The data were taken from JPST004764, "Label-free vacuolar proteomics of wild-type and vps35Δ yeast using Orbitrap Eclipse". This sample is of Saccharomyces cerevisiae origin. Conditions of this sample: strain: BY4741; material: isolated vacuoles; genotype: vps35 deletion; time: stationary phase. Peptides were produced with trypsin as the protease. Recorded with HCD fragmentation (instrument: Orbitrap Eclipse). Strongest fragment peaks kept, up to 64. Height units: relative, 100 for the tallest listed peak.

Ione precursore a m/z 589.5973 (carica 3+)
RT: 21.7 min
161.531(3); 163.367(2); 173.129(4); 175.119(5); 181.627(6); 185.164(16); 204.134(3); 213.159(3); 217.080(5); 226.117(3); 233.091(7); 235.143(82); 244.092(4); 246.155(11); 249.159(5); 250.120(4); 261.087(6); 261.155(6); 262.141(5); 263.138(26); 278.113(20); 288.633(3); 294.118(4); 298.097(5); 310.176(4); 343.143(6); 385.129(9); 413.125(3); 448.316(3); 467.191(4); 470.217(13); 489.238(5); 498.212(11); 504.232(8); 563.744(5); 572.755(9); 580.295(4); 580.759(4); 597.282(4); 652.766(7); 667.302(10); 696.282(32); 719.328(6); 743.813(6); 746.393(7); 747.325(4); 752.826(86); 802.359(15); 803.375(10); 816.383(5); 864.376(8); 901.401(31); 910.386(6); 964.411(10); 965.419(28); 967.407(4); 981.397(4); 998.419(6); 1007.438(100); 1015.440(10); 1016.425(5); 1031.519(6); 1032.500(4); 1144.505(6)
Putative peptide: YVISC(cam)HPYEENEAR - firm
Formula: C76H111N21O26S | Monoisotopic mass: 1765.7730 Da | Backbone bonds with an ion: 11 of 13 | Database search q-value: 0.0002 | Taxon: Saccharomyces cerevisiae | Observed mass: 1765.770 Da | Order taken from the database: N11-E12
Assigned peaks: 175.119 is y1, 185.164 is int VI-CO, 213.159 is int VI, 235.143 is a2, 244.092 is int EN, 246.155 is y2, 263.138 is b2, 298.097 is int C(cam)H, 385.129 is int SC(cam)H, 489.238 is y4, 498.212 is int ISC(cam)H, 504.232 is y8²⁺, 563.744 is y9-H2O²⁺, 572.755 is y9²⁺, 652.766 is y10²⁺, 696.282 is y11²⁺, 743.813 is y12-H2O²⁺, 747.325 is y6, 752.826 is y12²⁺, 802.359 is y13²⁺, 910.386 is y7, 1007.438 is y8, 1144.505 is y9